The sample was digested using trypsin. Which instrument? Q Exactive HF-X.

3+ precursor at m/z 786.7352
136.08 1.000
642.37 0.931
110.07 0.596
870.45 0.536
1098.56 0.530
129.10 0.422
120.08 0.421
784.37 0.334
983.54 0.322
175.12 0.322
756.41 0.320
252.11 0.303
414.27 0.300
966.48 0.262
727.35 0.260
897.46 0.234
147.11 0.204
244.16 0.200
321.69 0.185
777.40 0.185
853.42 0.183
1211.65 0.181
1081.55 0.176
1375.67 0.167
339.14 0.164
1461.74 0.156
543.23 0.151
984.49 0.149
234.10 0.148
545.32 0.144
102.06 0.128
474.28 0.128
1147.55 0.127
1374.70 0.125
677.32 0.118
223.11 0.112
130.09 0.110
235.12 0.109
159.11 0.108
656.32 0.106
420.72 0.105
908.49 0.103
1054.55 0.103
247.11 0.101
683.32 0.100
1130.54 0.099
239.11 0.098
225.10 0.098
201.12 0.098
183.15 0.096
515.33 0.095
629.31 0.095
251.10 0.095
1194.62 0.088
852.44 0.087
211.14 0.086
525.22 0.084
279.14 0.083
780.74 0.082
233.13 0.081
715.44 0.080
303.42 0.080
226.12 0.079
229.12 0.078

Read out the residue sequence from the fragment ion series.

Precursor at m/z 786.7352 and 3+, hence neutral mass 2357.184 Da.

In the y series, reading runs from the C-terminus and begins at water plus a proton (19.018):
y1 175.12: +156.10 = R
y 474.28: +299.16 = a gap that may be L/I + W (this step gives no order)
y 545.32: +71.04 = A
y 642.37: +97.05 = P
y 756.41: +114.04 = N
y 870.45: +114.04 = N
y 983.54: +113.09 = L/I
y 1098.56: +115.02 = D
y 1211.65: +113.09 = L/I
y 1374.70: +163.05 = Y
y 1461.74: +87.04 = S
Last y ion to MH+: 896.45 = a gap (residues unknown)

b fragments, read from the N-terminus, starting with one proton (1.007):
b 252.11: +251.10 = a gap that may be H + N (this step gives no order)
b 339.14: +87.03 = S
b 543.23: +204.09 = a gap that may be F + G (this step gives no order)
b 656.32: +113.09 = L/I
b 727.35: +71.03 = A
b 784.37: +57.02 = G
b 897.46: +113.09 = L/I
b 984.49: +87.03 = S
b 1147.55: +163.06 = Y
b 1375.67: +228.12 = a gap that may be D + L/I, or E + V (this step gives no order)

These singly charged ions give only part of the sequence: [251.10]S[204.09]LAGLSYLDLNNPA[299.16]R. Leu and Ile weigh the same, so both are written L.

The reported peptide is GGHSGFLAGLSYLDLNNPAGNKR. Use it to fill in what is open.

251.10: GGH, 251.102 by calculation
204.09: GF, 204.090 by calculation
299.16: GNK, 299.159 by calculation
The peptide's calculated mass is 2357.188 Da.

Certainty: 0.99
Ion assignments: {"immonium H": 110.07, "immonium F": 120.08, "immonium Y": 136.08, "y1": 175.12, "int(LS)": 201.12, "int(SY-CO)": 223.11, "int(HS)": 225.10, "int(PAG)": 226.12, "int(LD)": 229.12, "b3-H2O": 234.10, "int(SY)": 251.10, "b3": 252.11, "y6²⁺": 321.69, "b4": 339.14, "y4": 474.28, "b6-H2O": 525.22, "b6": 543.23, "y5": 545.32, "y6": 642.37, "b7": 656.32, "b8": 727.35, "y7": 756.41, "parent-H2O³⁺": 780.74, "b9": 784.37, "y8-NH3": 853.42, "y8": 870.45, "b10": 897.46, "y17²⁺": 908.49, "b11-H2O": 966.48, "y9": 983.54, "b11": 984.49, "y10-NH3": 1081.55, "y10": 1098.56, "b12": 1147.55, "y11-NH3": 1194.62, "y11": 1211.65, "y12": 1374.70, "b14": 1375.67, "y13": 1461.74}